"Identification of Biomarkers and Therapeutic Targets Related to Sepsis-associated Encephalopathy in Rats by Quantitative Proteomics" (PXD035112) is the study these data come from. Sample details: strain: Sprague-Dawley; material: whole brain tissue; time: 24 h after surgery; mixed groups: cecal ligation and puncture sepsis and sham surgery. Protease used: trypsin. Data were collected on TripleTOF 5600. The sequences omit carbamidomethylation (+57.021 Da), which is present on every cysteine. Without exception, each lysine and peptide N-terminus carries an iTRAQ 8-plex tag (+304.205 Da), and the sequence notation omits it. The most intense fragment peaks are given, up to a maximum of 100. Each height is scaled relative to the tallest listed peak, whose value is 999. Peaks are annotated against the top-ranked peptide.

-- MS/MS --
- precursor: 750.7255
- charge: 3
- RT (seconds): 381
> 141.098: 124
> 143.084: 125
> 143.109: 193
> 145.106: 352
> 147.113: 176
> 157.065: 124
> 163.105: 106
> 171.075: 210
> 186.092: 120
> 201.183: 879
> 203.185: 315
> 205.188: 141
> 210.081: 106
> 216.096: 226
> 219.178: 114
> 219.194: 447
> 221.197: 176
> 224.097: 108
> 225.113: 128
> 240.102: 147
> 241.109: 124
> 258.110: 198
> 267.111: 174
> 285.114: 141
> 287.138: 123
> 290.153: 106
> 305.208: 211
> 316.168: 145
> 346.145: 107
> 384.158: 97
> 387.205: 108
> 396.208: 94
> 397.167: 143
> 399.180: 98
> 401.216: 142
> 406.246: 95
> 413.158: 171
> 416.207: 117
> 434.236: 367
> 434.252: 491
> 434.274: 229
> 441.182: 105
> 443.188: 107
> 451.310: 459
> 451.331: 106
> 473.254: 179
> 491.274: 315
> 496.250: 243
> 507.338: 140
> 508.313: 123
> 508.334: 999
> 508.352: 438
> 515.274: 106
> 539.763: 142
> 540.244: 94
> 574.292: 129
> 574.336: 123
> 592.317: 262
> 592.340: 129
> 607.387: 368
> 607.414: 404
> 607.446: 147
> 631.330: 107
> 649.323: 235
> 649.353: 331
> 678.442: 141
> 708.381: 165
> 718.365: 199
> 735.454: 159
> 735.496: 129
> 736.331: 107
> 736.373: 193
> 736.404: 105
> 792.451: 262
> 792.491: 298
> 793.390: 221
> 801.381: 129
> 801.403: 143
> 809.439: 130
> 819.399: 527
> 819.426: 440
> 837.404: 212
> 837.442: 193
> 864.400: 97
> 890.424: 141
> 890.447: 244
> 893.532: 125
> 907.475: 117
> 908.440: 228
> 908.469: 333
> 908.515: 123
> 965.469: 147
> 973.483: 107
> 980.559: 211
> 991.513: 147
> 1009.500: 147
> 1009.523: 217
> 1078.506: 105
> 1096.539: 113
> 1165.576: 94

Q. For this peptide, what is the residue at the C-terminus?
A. Residue: lysine (K).

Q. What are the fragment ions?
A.
y1 +K: 451.310
y2 +G: 508.334
y3 +V: 607.414
y4 +A: 678.442
y5 +G: 735.454
y6 +G: 792.491
y7 +T: 893.532
y8 +S: 980.559
y15(2+): 801.403
b1 +E: 434.252
b2 +G: 491.274
b3 +T: 592.317
b4 +G: 649.353
b5 +S: 736.373
b6 +T: 837.442
b7 +A: 908.469
b8 +T: 1009.500
b9 +S: 1096.539
b2-H2O: 473.254
b4-H2O: 631.330
b5-H2O: 718.365
b6-H2O: 819.426
b7-H2O: 890.447
b8-H2O: 991.513
b9-H2O: 1078.506
b10-H2O: 1165.576
a5: 708.381
GTG internal: 216.096

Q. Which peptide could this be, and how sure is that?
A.
- EGTGSTATSSSSTGGAVGK, 0.99